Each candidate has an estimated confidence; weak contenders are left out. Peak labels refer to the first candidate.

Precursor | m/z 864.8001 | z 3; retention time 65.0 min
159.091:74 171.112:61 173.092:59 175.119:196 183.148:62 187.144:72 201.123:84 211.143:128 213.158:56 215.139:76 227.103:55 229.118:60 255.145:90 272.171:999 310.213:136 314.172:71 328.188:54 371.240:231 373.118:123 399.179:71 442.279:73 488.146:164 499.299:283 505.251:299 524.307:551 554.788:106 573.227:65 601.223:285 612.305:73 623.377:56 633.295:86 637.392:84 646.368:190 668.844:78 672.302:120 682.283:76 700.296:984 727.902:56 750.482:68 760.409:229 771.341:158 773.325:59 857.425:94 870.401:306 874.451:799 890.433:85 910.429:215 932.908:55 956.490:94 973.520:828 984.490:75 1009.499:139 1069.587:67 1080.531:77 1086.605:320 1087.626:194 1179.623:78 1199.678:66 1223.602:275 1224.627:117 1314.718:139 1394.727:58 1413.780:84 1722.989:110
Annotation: 175.119 (y1 +R); 272.171 (y2 +P); 371.240 (y3 +V); 442.279 (y4 +A); 499.299 (y5 +G); 646.368 (y6 +F); 760.409 (y7 +N); 874.451 (y8 +N); 973.520 (y9 +V); 1086.605 (y10 +L); 1199.678 (y11 +L); 1314.718 (y12 +D); 1413.780 (y13 +V); 1722.989 (y16 +PLV); 171.112 (b2 +AV); 771.341 (b7); 870.401 (b8 +V); 1080.531 (b10 +PL); 255.145 (y2-NH3); 857.425 (y8-NH3); 956.490 (y9-NH3); 1069.587 (y10-NH3); 183.148 (internal PL-CO); 201.123 (internal DL-CO); 211.143 (internal PL); 213.158 (internal LV); 229.118 (internal DL); 310.213 (internal LVP); 314.172 (internal VVD); 328.188 (internal DLV); 373.118 (internal PC[+57.0215]D); 488.146 (internal PC[+57.0215]DD); 524.307 (internal PLVVD); 637.392 (internal PLVVDL); 700.296 (internal PC[+57.0215]DDLV)
Match: AVPC[+57.0215]DDLVPLVVDLLVNNFGAVPR 99%
PTMs: carbamidomethylation on C4 | Molecular formula: C117H190N30O34S | Mass error: +0.1 ppm | Intensity explained: 72% | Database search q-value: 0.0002

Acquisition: Sample source (organism): Nicotiana benthamiana. Experimental condition: material: leaf; treatment: biotin labelling; time: 30 min; extract: streptavidin enrichment of biotinylated proteins. The peptides result from digestion with trypsin. Which instrument and fragmentation? Q Exactive and HCD.